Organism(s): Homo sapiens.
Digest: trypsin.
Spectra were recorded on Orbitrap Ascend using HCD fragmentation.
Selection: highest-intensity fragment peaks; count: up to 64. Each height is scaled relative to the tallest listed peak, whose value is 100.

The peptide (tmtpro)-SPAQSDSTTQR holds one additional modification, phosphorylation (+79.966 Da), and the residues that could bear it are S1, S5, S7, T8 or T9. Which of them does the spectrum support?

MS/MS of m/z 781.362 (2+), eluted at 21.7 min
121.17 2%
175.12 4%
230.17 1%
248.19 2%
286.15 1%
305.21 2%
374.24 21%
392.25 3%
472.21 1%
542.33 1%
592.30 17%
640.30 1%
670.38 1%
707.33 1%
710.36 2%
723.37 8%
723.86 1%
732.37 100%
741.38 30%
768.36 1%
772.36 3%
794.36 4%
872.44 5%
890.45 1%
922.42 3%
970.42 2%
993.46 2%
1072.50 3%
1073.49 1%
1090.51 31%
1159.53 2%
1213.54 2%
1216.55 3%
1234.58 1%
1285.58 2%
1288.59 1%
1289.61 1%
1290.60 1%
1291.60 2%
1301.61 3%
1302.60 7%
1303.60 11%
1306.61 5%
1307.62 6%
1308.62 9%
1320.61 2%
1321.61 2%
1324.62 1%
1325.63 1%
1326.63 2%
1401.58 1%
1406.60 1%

A modification at S1 accounts for y7 at 794.36, y8 at 922.42 and y10 at 1090.51, whereas one at S5 does not. Localization to S1 is in line with y5 at 592.30, y7 at 794.36 and y10 at 1090.51; localization to S7 is not. The modification must be on S1, not on T8, to fit y5 at 592.30, y7 at 794.36 and y10 at 1090.51. The modification sits at S1, so the peptide is (tmtpro)-S(ph)PAQSDSTTQR.

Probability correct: 99%
What each peak is: y1 (175.12); y2-NH3 (286.15); tag ion (305.21); b1 (472.21); b3-H3PO4 (542.33); y5 (592.30); b3 (640.30); b4-H3PO4 (670.38); y6 (707.33); parent-H3PO4²⁺ (732.37); b4 (768.36); parent-H2O²⁺ (772.36); y7 (794.36); b6-H3PO4 (872.44); y8 (922.42); b6 (970.42); y9 (993.46); y10-H2O (1072.50); y10-NH3 (1073.49); y10 (1090.51)